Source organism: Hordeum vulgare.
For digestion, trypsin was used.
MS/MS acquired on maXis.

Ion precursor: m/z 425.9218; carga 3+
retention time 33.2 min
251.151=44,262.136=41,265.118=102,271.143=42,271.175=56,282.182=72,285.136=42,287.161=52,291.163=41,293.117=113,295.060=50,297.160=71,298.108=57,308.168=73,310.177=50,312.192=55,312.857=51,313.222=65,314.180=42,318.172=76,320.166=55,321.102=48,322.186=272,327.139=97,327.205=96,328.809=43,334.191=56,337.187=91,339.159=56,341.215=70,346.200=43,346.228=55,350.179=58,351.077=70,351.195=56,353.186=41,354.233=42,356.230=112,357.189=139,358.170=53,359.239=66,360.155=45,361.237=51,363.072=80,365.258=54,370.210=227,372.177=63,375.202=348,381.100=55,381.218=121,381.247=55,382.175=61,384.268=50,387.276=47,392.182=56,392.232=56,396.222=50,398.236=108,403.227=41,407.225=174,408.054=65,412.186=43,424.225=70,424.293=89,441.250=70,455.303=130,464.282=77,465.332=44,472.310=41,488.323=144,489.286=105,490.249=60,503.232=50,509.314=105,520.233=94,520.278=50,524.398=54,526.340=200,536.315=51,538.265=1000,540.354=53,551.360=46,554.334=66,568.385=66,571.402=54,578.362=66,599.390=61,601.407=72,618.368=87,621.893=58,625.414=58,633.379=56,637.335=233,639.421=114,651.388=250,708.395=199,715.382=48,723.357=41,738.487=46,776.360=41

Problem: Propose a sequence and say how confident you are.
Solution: IKNVLAVYEAR 98%

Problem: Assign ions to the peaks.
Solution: 375.202: y3 | 538.265: y4 | 637.335: y5 | 356.230: b3 | 455.303: b4 | 568.385: b5 | 639.421: b6 | 738.487: b7 | 357.189: y3-H2O | 358.170: y3-NH3 | 551.360: b5-NH3 | 361.237: b7-NH3 2+ | 327.205: internal NVL | 392.182: internal VYE